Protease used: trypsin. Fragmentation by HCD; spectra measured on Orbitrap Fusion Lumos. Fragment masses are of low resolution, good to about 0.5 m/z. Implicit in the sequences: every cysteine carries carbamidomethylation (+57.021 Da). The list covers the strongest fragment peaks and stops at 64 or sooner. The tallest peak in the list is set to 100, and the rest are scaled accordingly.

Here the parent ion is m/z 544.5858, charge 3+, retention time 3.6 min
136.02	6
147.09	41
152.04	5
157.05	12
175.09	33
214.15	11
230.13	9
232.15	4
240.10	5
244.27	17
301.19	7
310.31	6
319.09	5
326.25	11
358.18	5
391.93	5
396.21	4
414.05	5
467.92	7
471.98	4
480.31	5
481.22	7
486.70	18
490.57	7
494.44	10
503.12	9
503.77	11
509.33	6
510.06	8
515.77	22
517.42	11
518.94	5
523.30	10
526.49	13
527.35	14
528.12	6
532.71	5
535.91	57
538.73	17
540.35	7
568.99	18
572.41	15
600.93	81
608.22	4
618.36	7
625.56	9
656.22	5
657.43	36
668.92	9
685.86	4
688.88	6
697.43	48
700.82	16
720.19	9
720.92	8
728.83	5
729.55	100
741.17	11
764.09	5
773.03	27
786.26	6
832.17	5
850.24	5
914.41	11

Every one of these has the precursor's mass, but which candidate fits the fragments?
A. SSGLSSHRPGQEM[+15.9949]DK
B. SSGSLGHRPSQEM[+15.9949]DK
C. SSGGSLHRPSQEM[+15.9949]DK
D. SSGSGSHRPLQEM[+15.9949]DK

Choose B, SSGSLGHRPSQEM[+15.9949]DK.

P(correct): 0.99
Labelled peaks:
- 147.09: y1
- 850.24: y7
- 503.77: y8++
- 572.41: y9++
- 600.93: y10++
- 657.43: y11++
- 700.82: y12++
- 729.55: y13++
- 486.70: y13+++
- 773.03: y14++
- 515.77: y14+++
- 175.09: b2
- 232.15: b3
- 319.09: b4
- 685.86: b13++
- 157.05: b2-H2O
- 214.15: b3-H2O
- 301.19: b4-H2O